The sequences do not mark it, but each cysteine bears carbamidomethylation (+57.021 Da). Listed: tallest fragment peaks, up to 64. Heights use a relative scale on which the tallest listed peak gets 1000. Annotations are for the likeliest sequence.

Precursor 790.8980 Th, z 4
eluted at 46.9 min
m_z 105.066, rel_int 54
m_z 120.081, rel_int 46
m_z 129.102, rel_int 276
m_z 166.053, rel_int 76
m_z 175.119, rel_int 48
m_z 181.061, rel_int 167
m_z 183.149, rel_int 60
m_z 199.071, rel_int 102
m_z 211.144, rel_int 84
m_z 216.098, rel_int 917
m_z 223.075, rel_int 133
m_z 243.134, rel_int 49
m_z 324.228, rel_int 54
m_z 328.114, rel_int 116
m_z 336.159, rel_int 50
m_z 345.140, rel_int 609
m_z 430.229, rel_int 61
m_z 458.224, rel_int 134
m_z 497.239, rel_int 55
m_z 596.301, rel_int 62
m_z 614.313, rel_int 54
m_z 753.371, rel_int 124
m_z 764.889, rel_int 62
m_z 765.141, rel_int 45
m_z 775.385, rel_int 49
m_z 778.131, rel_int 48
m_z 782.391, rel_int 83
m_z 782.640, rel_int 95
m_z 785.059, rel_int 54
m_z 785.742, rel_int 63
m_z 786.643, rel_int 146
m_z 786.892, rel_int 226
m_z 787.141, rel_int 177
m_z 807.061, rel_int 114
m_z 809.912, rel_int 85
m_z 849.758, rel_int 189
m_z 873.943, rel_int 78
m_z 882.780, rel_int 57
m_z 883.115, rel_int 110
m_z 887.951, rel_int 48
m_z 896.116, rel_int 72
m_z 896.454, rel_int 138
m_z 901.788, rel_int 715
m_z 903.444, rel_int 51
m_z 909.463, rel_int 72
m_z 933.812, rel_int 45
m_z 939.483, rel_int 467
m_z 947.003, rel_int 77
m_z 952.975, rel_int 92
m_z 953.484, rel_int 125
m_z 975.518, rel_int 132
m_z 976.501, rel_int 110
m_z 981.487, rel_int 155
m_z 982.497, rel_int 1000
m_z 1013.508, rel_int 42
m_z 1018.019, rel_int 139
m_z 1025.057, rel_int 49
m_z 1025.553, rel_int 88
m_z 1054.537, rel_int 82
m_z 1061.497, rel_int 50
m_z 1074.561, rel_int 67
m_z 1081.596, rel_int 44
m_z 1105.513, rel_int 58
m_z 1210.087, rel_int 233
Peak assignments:
175.119 → y1 +R
1054.537 → y9
596.301 → y10++ +H
753.371 → y12++ +WQ
809.912 → y13++ +I
873.943 → y14++ +Q
909.463 → y15++ +A
952.975 → y16++ +S
981.487 → y17++ +G
1061.497 → y18++ +C
1210.087 → y21++ +PLS
807.061 → y21+++
849.758 → y22+++ +K
882.780 → y23+++ +V
901.788 → y24+++ +G
939.483 → y25+++ +I
982.497 → y26+++ +E
216.098 → b2 +SQ
345.140 → b3 +E
458.224 → b4 +I
614.313 → b6 +GV
199.071 → b2-NH3
328.114 → b3-NH3
497.239 → b5-H2O
430.229 → a4
786.643 → parent-NH3++++
183.149 → PL-CO internal
211.144 → PL internal
243.134 → EI internal
786.892 → parent-NH3++++ isotope
787.141 → parent-NH3++++ 2nd isotope
883.115 → y23+++ isotope
953.484 → y16++ isotope
Best match: SQEIGVKPLSCGSAQIWQHGTSLMNYLR (0.98)
Mods: only the fixed ones
Molecular formula: C137H218N40O42S2
Theoretical neutral mass: 3159.5594 Da
Precursor mass error: +1.1 ppm
Bond coverage: 16 of 27
Precursor neutral mass: 3159.563 Da
Residues whose order the peaks leave open: S1-Q2, P8-S10, W17-Q18, G20-L27

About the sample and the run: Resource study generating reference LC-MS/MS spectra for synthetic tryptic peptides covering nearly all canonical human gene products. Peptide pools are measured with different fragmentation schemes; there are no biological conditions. Sample details: run type: standard. Spectra were acquired by HCD fragmentation. Origin: chemical peptide synthesis.